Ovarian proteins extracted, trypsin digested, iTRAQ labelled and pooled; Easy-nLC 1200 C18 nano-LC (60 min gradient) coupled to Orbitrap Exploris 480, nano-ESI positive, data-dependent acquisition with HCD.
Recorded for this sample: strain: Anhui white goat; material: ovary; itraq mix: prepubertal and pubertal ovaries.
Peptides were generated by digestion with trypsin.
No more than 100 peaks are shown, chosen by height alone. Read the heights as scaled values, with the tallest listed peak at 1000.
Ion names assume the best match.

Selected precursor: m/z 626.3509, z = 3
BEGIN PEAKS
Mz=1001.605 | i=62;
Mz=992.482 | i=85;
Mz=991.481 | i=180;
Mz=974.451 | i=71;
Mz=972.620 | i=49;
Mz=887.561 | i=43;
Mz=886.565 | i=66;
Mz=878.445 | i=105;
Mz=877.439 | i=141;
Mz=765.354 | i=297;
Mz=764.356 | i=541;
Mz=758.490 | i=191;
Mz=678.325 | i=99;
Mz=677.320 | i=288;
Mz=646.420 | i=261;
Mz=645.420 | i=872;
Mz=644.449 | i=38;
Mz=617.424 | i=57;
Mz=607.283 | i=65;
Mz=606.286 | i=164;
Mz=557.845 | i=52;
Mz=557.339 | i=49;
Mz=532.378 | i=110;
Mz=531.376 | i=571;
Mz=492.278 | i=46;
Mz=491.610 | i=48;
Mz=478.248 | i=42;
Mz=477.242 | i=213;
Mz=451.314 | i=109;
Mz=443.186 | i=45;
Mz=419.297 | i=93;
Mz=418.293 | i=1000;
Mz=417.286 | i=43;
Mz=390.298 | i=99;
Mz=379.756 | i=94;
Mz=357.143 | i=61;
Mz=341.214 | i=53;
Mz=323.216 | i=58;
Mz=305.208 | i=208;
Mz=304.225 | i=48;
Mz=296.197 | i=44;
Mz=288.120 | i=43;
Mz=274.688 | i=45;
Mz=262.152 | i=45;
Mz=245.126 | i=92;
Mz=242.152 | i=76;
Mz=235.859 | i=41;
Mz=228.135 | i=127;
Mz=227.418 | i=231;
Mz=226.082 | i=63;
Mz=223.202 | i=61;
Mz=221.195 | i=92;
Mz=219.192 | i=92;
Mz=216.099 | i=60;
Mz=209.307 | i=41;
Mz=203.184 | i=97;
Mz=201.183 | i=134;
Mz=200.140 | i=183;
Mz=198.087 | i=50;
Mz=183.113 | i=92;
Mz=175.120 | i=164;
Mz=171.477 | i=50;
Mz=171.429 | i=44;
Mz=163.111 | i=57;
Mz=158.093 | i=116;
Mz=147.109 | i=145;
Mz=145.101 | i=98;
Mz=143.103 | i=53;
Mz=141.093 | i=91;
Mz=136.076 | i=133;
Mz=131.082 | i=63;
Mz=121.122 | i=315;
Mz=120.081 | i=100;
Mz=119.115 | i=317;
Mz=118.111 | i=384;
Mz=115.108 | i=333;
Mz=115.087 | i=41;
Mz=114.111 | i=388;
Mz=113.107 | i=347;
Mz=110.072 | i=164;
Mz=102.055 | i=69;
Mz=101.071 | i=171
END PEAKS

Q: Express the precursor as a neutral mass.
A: 1876.031 Da [(m/z − 1.00728) × 3].

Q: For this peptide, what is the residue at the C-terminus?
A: It is arginine (R).

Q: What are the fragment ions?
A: 175.120 -> y1 +R, 262.152 -> y2 +S, 477.242 -> y4 +SQ, 606.286 -> y5 +E, 677.320 -> y6 +A, 764.356 -> y7 +S, 877.439 -> y8 +L, 991.481 -> y9 +N, 418.293 -> b1 +(itraq8)-L, 531.376 -> b2 +L, 645.420 -> b3 +N, 886.565 -> b5 +LQ, 158.093 -> y1-NH3, 245.126 -> y2-NH3, 974.451 -> y9-NH3, 390.298 -> a1, 617.424 -> a3, 198.087 -> internal-SQ-H2O, 200.140 -> internal-LN-CO, 216.099 -> internal-SQ, 228.135 -> internal-LN, 242.152 -> internal-LQ, 288.120 -> internal-SAE, 101.071 -> immonium Q, 102.055 -> immonium E, 113.107 -> reporter ion, 114.111 -> reporter ion, 115.108 -> reporter ion, 118.111 -> reporter ion, 119.115 -> reporter ion, 121.122 -> reporter ion, 419.297 -> b1 isotope, 478.248 -> y4 isotope, 532.378 -> b2 isotope, 646.420 -> b3 isotope, 678.325 -> y6 isotope, 765.354 -> y7 isotope, 878.445 -> y8 isotope, 887.561 -> b5 isotope, 992.482 -> y9 isotope

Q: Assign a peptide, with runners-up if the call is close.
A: {"(itraq8)-LLNLQNLSAESQSR": "99%"}

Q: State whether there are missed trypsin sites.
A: No missed cleavages.

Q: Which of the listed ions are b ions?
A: b1, b2, b3 and b5.

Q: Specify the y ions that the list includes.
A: y1, y2, y4, y5, y6, y7, y8 and y9.

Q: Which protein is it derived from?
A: ATP-dependent RNA helicase SUPV3L1, mitochondrial (SUPV3L1, A0A452DKW9), residues 686 to 699; the same sequence is also encoded elsewhere (other genes: 3).